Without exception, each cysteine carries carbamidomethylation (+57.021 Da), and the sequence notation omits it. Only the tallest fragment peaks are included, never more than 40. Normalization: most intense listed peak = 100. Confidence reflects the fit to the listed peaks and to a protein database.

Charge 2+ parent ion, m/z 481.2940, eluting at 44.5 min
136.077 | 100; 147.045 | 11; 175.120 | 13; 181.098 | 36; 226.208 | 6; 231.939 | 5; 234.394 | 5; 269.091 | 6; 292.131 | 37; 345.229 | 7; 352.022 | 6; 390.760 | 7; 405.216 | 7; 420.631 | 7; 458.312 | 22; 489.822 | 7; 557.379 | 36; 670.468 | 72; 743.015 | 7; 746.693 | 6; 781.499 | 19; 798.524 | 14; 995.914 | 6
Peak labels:
ion	m/z
y1	175.120
y3	345.229
y4	458.312
y5	557.379
y6	670.468
y7	798.524
b2	292.131
b3	405.216
y7-NH3	781.499
imm(Y)	136.077
Best match: YQLVLAVR
Certainty: very high, 99%
Alternative assignments: none close
Modified residues: none | Elemental formula: C45H76N12O11 | Theoretical neutral mass: 960.5757 Da | Explained intensity: 74% | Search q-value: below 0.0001 | From protein: Protein 4.1 homolog isoform X1 (LOC113494423, A0A7E5VJS5) | Residues: 124-131 | Species: Trichoplusia ni | Observed mass: 960.573 Da

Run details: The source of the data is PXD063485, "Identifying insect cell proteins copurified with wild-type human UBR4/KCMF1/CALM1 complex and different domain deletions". Source organism: Trichoplusia ni. Sample details: strain: High Five cells; material: purified recombinant human UBR4/KCMF1/CALM1 complex with copurified insect proteins; extract: HisTrap affinity and size-exclusion purification. Protease for the digest: trypsin. These are HCD spectra acquired on Orbitrap Exploris 480.